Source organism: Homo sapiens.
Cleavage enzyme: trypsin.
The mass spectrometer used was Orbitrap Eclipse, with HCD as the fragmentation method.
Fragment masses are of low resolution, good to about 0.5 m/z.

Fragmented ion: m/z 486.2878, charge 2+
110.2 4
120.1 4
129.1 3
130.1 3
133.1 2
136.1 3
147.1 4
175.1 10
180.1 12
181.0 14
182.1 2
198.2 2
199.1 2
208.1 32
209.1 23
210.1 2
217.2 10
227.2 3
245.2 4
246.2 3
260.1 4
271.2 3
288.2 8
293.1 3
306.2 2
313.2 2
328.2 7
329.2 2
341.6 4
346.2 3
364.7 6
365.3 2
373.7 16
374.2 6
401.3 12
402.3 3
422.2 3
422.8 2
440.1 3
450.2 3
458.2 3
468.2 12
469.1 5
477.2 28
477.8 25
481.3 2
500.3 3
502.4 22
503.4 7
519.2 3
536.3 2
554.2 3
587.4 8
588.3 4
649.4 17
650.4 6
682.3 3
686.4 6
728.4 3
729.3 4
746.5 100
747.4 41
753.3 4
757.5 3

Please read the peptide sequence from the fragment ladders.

Taking the precursor at m/z 486.2878 with its charge of 2+, we get a neutral mass of 970.561 Da.

Series: y; read from: C-terminus; start: water plus a proton (19.018):
y1 175.1: +156.1 = R
y2 288.2: +113.1 = L/I
y3 401.3: +113.1 = L/I
y4 502.4: +101.1 = T
y5 649.4: +147.0 = F
y6 746.5: +97.1 = P
Intact peptide (MH+) less the final y ion: 225.1 = maybe K/Q + P; order not shown

Combined: <gap 225.1>PFTLLR. These steps give only the mass of each gap. L = Leu or Ile.

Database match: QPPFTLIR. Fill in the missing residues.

QP accounts for the 225.1 gap (calc. 225.111).
Calculated mass 970.560 Da; observed 970.561 Da.

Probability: 99%
Peak identities: 175.1 is y1 +R, 288.2 is y2 +I, 401.3 is y3 +L, 502.4 is y4 +T, 649.4 is y5 +F, 746.5 is y6 +P, 373.7 is y6 2+, 271.2 is y2-NH3, 208.1 is b2-H2O, 306.2 is b3-NH3, 554.2 is b5-NH3, 198.2 is a2, 477.2 is prec-H2O 2+, 120.1 is imm. F, 402.3 is y3 isotope, 503.4 is y4 isotope, 650.4 is y5 isotope, 747.4 is y6 isotope